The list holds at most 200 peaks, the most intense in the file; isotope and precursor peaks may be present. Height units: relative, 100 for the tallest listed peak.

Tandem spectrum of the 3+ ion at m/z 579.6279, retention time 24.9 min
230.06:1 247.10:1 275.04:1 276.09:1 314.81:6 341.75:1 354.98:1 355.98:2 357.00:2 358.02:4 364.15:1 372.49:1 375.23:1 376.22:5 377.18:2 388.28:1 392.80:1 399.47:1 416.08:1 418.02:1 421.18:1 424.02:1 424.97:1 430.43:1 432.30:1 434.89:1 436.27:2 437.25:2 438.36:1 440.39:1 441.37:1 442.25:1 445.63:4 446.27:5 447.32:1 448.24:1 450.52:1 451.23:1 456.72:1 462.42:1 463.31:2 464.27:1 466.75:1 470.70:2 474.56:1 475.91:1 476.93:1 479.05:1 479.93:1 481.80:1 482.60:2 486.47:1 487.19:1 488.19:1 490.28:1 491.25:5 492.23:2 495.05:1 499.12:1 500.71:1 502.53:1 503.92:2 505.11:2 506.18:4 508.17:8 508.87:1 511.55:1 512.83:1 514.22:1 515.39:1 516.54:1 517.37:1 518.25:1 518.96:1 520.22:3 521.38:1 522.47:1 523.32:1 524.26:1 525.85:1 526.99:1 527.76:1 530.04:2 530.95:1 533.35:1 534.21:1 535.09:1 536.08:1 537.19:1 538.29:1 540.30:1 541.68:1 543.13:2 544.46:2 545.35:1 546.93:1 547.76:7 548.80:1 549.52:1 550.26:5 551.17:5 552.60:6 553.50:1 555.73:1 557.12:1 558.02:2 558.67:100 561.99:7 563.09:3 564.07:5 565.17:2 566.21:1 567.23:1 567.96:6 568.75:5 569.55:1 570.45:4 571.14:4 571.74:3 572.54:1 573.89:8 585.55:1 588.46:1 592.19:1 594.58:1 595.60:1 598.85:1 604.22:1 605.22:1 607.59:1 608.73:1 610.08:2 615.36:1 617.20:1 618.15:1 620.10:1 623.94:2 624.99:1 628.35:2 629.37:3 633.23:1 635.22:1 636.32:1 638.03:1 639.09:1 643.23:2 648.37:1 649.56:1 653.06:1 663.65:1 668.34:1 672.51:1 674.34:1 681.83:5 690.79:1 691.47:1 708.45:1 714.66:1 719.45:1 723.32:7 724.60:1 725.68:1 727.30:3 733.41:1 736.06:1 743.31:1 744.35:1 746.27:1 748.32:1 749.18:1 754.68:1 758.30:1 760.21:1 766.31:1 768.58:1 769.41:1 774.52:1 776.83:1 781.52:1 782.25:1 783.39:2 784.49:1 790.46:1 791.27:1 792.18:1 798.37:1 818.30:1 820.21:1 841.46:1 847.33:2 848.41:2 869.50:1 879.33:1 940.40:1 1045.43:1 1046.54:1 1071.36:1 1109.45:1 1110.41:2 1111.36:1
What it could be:
* [+229.1629]-QM[+15.9949]VQDFDHDK[+229.1629] | 0.95
Modifications: a TMT 6/10/11-plex tag on the N-terminus, oxidation on M2 and a TMT 6/10/11-plex tag on K10; Molecular formula: C69[13C]8H119N17[15N]2O24S; Theoretical neutral mass: 1735.8605 Da; Mass error: +0.8 ppm; Intensity explained: 36%; Cleavages seen: 4 of 9; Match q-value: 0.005; Precursor neutral mass: 1735.862 Da
Identified fragments: 314.81 y3^2, 376.22 y1, 377.18 y1 isotope, 445.63 y5^2, 491.25 y2, 492.23 y2 isotope, 558.67 y7-H2O^2 or y7-NH3^2, 573.89 prec-H2O^3, 628.35 y3, 847.33 b5

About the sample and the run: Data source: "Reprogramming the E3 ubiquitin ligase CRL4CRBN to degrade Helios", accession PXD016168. The sample is from Homo sapiens. Sample details: run type: fraction series; strain: Jurkat; material: cells; health: T-cell acute lymphoblastic leukemia cell line; time: 4 hours; tmt channels: vehicle (DMSO) x3, ALV1 1 µM, ALV2 1 µM; fraction: 5. Digestion protease: trypsin. These are CID spectra acquired on Orbitrap Fusion Lumos. Fragment m/z values are accurate only to about 0.5.